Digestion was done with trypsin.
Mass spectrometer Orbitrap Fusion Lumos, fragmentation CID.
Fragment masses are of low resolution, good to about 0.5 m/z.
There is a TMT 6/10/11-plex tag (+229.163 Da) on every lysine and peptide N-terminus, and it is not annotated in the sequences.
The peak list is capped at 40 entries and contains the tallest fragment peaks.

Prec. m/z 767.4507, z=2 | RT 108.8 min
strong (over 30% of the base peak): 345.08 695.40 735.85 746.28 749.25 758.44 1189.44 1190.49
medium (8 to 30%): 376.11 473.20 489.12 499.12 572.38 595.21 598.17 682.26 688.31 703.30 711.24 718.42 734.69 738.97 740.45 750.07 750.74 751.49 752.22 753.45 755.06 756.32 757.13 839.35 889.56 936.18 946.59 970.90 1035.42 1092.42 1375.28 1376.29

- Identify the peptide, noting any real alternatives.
  DPGVLQPVPLGGR, 0.99

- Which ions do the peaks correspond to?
  m/z 345.08: b1
m/z 499.12: b3 or y5
m/z 595.21: y12++
m/z 598.17: b4 or y6
m/z 695.40: y7
m/z 711.24: b5
m/z 758.44: precursor-H2O++
m/z 839.35: b6
m/z 1035.42: y10 or b8
m/z 1092.42: y11
m/z 1189.44: y12
m/z 1190.49: y12 isotope

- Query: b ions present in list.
  b1, b5 and b6.

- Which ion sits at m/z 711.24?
  The ion observed at m/z 711.24 is b5. It represents the first 5 residues (DPGVL), charge 1+.

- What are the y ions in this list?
  y7, y11 and y12.